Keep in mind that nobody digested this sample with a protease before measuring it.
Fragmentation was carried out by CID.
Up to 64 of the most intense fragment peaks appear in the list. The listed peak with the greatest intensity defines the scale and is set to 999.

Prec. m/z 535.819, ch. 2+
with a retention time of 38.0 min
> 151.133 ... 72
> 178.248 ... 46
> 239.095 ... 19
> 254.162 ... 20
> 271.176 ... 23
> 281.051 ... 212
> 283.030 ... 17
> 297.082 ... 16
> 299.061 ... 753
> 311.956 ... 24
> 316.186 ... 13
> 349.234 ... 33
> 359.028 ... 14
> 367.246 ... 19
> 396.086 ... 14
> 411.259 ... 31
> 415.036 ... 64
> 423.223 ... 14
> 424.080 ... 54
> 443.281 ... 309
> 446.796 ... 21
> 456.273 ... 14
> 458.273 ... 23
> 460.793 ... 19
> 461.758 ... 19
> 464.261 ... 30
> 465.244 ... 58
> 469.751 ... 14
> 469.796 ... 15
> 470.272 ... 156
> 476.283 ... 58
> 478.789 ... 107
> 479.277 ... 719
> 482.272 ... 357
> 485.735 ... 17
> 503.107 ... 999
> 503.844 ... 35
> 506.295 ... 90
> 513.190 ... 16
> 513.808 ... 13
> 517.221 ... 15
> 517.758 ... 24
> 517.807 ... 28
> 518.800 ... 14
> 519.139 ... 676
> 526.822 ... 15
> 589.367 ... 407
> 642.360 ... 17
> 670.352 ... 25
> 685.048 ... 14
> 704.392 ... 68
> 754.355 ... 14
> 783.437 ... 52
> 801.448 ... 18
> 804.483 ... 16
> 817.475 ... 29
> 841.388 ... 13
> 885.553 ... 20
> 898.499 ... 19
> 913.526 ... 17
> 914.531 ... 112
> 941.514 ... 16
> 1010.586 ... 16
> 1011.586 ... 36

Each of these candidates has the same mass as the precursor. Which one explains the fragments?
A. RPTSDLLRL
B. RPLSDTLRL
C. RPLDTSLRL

RPLDTSLRL, candidate C.

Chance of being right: 99%
Peak annotations: 589.367 [y5], 704.392 [y6], 817.475 [y7], 914.531 [y8], 254.162 [b2], 367.246 [b3], 482.272 [b4], 670.352 [b6], 783.437 [b7], 470.272 [b8^2], 271.176 [y2-NH3], 349.234 [b3-H2O], 464.261 [b4-H2O], 465.244 [b4-NH3], 461.758 [b8-NH3^2], 642.360 [a6], 458.273 [internal-TSLR]